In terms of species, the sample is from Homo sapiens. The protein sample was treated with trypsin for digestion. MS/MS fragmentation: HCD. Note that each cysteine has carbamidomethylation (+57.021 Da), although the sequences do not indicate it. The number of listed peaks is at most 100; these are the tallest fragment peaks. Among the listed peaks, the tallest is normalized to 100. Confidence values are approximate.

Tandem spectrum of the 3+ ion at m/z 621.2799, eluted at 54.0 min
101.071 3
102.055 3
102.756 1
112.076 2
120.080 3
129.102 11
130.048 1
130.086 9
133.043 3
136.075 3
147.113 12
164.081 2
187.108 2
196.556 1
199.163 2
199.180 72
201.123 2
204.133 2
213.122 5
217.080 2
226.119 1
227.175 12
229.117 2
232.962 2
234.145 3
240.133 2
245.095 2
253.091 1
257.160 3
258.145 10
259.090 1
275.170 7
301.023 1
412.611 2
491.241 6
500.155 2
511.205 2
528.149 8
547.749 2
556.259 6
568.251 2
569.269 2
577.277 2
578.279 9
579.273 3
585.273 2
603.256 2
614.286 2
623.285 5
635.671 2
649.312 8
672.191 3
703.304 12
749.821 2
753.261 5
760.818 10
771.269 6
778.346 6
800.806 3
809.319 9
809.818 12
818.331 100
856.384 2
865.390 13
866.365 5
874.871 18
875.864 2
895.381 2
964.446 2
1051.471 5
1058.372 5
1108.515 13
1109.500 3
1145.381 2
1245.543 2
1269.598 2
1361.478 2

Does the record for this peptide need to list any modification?
Yes. Present: deamidation on N3.

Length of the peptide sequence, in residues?
Length: 17 residues.

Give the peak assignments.
147.113 = y1; 275.170 = y2; 491.241 = y4; 578.279 = y5; 649.312 = y6; 778.346 = y7; 865.390 = y8; 964.446 = y9; 1051.471 = y10; 1108.515 = y11; 623.285 = y12++; 703.304 = y13++; 760.818 = y14++; 818.331 = y15++; 874.871 = y16++; 227.175 = b2; 129.102 = y1-H2O; 130.086 = y1-NH3; 257.160 = y2-H2O; 258.145 = y2-NH3; 614.286 = y12-H2O++; 809.319 = y15-H2O++; 809.818 = y15-NH3++; 866.365 = y16-NH3++; 199.180 = a2; 187.108 = SV internal; 201.123 = IN(deam)-CO internal; 217.080 = SE internal; 229.117 = IN(deam) internal; 528.149 = N(deam)DCH internal; 101.071 = Q immonium; 102.055 = E immonium; 133.043 = C(cam) immonium

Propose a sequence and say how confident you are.
LIN(deam)DCHGSVSEASSEQK (confidence 99%)

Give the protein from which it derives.
Lipopolysaccharide-responsive and beige-like anchor protein (LRBA, P50851), residues 1224 to 1240.

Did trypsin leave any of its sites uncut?
Missed cleavages: none.